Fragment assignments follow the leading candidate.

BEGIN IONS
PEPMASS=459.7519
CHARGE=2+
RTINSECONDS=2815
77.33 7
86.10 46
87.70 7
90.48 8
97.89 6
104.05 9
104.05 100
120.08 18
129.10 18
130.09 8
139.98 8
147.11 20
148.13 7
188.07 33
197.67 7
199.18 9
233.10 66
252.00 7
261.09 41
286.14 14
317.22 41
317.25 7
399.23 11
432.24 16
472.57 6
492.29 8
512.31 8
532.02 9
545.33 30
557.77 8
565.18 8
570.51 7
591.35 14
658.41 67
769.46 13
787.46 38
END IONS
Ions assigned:
m/z 147.11: y1 +K
m/z 317.22: y3 +GI
m/z 432.24: y4 +D
m/z 545.33: y5 +L
m/z 658.41: y6 +I
m/z 787.46: y7 +E
m/z 261.09: b2 +ME
m/z 129.10: y1-H2O
m/z 130.09: y1-NH3
m/z 233.10: a2
m/z 286.14: internal LDG
m/z 399.23: internal ILDG
m/z 86.10: immonium L/I
m/z 104.05: immonium M
Interpretation: MEILDGIK
Confidence: confident, 99%
PTMs: none | Elemental formula: C40H71N9O13S | Precursor mass error: +0.0 ppm | Explained intensity: 70% | Bond coverage: 6 of 7 | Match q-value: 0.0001 | Measured neutral mass: 917.489 Da

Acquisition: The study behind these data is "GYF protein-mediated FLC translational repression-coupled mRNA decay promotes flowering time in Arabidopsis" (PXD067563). The biological material was derived from Arabidopsis thaliana. Experimental condition: material: seedlings; time: 1 week old; genotype: wild type; treatment: GFP-Trap pull-down; extract: GFP-Trap immunoprecipitate, on-bead digest. The protease here was trypsin. MS instrument: Orbitrap Eclipse | fragmentation: HCD.